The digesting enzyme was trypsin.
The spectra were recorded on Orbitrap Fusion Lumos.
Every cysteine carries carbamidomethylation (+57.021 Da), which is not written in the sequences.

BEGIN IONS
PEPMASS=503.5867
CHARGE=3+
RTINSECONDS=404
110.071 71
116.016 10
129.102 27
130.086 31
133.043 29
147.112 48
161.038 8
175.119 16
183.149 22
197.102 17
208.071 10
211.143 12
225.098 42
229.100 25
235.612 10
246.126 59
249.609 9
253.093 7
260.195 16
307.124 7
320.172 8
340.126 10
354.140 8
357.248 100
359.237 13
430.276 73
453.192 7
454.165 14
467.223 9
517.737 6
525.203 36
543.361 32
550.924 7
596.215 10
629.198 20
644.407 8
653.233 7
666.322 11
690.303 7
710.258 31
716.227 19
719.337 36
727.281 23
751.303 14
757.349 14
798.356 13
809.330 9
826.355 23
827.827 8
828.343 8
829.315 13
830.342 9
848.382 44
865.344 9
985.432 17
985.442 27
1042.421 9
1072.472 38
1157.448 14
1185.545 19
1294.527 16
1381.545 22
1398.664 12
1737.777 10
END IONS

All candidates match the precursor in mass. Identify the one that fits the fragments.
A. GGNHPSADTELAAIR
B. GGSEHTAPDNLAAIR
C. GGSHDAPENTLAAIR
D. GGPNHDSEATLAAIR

C = GGSHDAPENTLAAIR. Series b and y, matched ions: 4 for A, 4 for B, 9 for C and 6 for D.

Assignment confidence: 0.99
Peak identities: y4 430.276, imm(H) 110.071, b6 525.203, y5 543.361, y1 175.119, b8 751.303, b5 454.165, y3 359.237, int(SHD) 340.126, b9 865.344, y6 644.407
Probably co-isolated: CLSHDGGVLSHESCDPLK (4+, m/z 503.48): y1 147.112, y2 260.195, y3 357.248, y6 719.337, b7 727.281, y7 848.382, y8 985.442, y9 1072.472, y13 1398.664, y16 1737.777